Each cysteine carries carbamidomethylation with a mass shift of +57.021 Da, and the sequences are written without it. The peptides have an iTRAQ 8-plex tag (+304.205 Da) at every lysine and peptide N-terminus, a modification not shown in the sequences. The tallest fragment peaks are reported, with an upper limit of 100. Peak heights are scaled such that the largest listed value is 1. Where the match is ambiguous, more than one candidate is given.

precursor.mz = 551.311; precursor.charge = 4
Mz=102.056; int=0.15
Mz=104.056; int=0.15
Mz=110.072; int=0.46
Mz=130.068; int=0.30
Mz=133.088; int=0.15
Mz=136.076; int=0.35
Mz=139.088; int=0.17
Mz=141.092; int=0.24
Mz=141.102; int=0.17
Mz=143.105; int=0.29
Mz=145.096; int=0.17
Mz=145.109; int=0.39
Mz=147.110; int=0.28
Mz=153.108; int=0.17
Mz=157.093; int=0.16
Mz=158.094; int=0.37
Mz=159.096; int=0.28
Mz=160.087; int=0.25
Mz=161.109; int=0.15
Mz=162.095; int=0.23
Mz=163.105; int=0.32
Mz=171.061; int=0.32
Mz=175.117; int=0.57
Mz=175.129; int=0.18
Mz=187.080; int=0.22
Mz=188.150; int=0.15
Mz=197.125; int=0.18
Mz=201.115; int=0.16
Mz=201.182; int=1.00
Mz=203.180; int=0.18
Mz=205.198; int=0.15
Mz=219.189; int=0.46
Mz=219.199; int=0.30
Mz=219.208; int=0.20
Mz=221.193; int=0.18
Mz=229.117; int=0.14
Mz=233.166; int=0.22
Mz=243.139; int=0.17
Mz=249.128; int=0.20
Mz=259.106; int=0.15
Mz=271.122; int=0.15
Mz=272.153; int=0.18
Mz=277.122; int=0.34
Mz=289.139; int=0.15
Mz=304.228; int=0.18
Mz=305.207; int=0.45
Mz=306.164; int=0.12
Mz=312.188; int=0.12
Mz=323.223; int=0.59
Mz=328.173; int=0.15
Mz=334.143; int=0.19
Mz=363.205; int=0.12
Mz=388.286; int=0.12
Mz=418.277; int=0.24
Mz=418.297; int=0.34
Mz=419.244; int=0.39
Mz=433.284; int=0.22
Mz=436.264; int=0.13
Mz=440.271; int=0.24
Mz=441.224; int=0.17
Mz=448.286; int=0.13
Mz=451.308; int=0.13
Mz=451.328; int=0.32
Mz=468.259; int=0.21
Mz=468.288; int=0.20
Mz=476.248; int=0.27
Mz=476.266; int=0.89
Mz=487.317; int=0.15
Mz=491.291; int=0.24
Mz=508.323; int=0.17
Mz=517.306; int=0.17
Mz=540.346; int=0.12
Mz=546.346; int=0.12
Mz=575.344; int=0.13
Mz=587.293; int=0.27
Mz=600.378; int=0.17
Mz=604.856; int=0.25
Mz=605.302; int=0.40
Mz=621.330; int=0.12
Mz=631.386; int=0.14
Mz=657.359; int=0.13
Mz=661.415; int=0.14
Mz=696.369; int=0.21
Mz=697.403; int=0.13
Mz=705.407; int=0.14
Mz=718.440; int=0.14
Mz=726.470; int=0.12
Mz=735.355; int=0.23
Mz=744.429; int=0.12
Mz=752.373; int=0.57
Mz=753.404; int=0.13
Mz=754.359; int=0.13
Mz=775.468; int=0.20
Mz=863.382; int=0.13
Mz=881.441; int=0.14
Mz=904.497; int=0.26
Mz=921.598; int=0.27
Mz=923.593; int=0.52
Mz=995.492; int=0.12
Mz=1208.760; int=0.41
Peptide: WKVGEIEFEGLMR - near certain, 99%
Mods: only the fixed ones
Monoisotopic mass: 2201.2128 Da
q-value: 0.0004
Protein: Gamma-adducin (Add3, Q9QYB5)
Position in protein: 364-376
Taxon: Mus musculus
Identified fragments:
  476.27 y4
  175.12 y1
  752.37 y6
  923.59 b2
  605.30 y5
  419.24 y3
  158.09 y1-NH3
  587.29 y5-H2O
  604.86 b5 2+
  491.29 b1
  735.36 y6-NH3
  102.06 imm E
  104.06 imm M
  289.14 y2-NH3
  718.44 internal KVGE
  661.42 b6 2+
  540.35 b4 2+
  306.16 y2

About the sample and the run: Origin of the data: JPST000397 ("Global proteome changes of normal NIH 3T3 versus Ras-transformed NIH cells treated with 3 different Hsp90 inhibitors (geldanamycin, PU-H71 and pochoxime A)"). The sample derives from Mus musculus. Recorded for this sample: material: cultured fibroblast cells; time: 24 h treatment; medium: DMEM with 10% fetal bovine serum; mixed in run: normal NIH-3T3 and Ras-transformed NIH-3T3 cells treated with vehicle (DMSO), geldanamycin, PU-H71 or pochoxime A. Enzyme used for proteolysis: trypsin. Analysis was carried out on TripleTOF 5600.